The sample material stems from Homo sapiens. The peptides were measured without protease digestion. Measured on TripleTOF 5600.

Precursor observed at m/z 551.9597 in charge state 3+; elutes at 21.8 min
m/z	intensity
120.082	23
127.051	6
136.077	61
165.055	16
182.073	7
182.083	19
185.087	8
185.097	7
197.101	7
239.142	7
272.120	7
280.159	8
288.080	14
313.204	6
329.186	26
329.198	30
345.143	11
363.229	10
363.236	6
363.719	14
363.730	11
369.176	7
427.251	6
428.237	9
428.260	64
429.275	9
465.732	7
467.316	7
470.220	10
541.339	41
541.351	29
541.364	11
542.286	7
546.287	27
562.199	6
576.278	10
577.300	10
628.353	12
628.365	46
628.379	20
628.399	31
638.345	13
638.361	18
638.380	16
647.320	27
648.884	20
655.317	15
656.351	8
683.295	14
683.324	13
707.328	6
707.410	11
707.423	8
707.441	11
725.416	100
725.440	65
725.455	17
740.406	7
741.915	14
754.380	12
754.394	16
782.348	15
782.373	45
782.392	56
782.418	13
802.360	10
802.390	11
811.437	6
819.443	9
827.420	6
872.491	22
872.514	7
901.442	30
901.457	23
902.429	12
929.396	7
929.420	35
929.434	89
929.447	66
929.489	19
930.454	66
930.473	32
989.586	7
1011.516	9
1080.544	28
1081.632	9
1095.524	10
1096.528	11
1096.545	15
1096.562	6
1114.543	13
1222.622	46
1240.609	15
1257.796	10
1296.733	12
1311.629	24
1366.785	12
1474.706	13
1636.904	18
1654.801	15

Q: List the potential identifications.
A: GDDAPRAVFPSIVGRP
Assignment confidence: high

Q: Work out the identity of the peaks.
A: 329.20 -> y3 | 428.26 -> y4 | 541.35 -> y5 | 628.38 -> y6 | 725.44 -> y7 | 872.49 -> y8 | 1366.79 -> y13 | 288.08 -> b3 | 683.32 -> b7 | 782.37 -> b8 | 929.45 -> b9 | 707.42 -> y7-H2O | 428.24 -> y8-NH3^2 | 1095.52 -> b11-H2O | 655.32 -> a7 | 754.38 -> a8 | 901.46 -> a9 | 546.29 -> prec-NH3^3 | 120.08 -> Imm-F | 930.45 -> b9 M+1 | 1096.53 -> b11-H2O M+1

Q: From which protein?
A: Actin, cytoplasmic 2 (ACTG1, P63261), residues 23 to 38; the same sequence is also encoded elsewhere (other genes: 8).

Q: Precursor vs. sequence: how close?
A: The expected m/z is 551.9618, making the error -3.7 ppm.

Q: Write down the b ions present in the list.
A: b3, b7, b8 and b9.